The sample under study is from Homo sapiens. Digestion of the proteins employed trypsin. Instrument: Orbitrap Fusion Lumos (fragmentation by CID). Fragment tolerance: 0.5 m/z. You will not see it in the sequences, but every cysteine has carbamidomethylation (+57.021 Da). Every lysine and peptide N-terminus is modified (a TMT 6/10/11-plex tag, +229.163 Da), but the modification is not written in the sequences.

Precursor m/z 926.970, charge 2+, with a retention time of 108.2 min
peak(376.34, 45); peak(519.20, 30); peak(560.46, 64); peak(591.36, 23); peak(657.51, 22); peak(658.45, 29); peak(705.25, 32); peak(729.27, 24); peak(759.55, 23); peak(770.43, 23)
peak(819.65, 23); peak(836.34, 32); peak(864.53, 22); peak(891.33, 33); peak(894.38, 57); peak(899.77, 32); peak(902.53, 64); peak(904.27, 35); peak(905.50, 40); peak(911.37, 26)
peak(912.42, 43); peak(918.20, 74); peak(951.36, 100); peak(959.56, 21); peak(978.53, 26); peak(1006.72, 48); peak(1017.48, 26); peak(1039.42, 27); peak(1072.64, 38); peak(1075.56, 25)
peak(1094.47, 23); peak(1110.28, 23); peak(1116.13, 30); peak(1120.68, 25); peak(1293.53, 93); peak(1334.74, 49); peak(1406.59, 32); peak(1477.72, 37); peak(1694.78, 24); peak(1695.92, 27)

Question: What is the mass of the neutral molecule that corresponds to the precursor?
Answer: That works out to 1851.925 Da: (m/z − 1.00728) × 2.

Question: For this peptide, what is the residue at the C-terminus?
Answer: K, that is, lysine.

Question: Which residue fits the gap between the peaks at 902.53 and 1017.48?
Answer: For a gap of 114.95, the match is aspartate (D), with residue mass 115.03.

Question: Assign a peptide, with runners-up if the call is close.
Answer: {"CEWMDLNDLAK": "99%"}

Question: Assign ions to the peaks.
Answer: 951.36 [b5]; 1293.53 [b8]; 918.20 [precursor-18^2]; 560.46 [y3]; 902.53 [y6]; 1334.74 [y9]; 376.34 [y1]; 1477.72 [b10]; 1406.59 [b9]; 705.25 [b3]; 836.34 [b4]; 519.20 [b2]; 658.45 [y4-17]; 1017.48 [y7]